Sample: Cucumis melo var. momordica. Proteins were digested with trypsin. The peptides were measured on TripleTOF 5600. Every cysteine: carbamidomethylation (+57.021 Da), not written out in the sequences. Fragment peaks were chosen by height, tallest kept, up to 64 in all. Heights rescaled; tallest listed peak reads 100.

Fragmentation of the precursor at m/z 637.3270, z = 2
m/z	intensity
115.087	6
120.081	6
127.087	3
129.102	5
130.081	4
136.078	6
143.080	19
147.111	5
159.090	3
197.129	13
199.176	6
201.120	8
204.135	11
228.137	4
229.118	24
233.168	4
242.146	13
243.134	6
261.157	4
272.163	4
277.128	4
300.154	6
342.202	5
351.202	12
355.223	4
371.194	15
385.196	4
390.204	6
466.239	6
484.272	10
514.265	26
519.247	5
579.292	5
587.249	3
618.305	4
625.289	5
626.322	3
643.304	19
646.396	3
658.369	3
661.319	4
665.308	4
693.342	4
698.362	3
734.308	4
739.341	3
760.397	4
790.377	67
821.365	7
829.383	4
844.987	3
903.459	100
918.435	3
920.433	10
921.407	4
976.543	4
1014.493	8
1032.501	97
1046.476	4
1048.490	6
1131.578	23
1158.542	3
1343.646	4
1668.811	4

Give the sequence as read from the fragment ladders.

The precursor appears at m/z 637.3270 with charge 2+; its neutral mass is 1272.639 Da.

y series, reading in from the C-terminus, initial value water plus a proton (19.018):
y1 147.111: +128.093 = K
y2 204.135: +57.024 = G
y3 351.202: +147.067 = F
y4 514.265: +163.063 = Y
y5 643.304: +129.039 = E
y6 790.377: +147.073 = F
y7 903.459: +113.082 = L/I
y8 1032.501: +129.042 = E
y9 1131.578: +99.077 = V
Mass difference, last y ion to MH+: 142.07 = possibly A + A

The b series is read from the N-terminus and starts from a proton (1.007):
b2 143.080: +142.073 = possibly A + A
b3 242.146: +99.066 = V
b4 371.194: +129.048 = E
b5 484.272: +113.078 = L/I
b7 760.397: +276.125 = possibly E + F (order not shown)

These steps get as far as {142.073}VELFEYFGK, leaving the gaps open. Leu and Ile weigh the same, so both are written L.

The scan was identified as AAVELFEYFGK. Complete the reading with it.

- AA: calculated 142.074, observed 142.073
Total: 1272.639 Da calculated, 1272.639 Da from the precursor.

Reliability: near certain, 99%
Ion assignments:
y7 903.459
y8 1032.501
y6 790.377
y4 514.265
VE internal 229.118
y9 1131.578
y5 643.304
b2 143.080
b4 371.194
b3 242.146
y3 351.202
y2 204.135
b5 484.272
y8-H2O 1014.493
EL internal 243.134
AVE internal 300.154
a2 115.087
imm. F 120.081
imm. Y 136.078
ELF internal 390.204
y1-H2O 129.102
y1 147.111
VEL internal 342.202
ELFE internal 519.247
y5-H2O 625.289
b7 760.397
LF internal 261.157
FEYF internal 587.249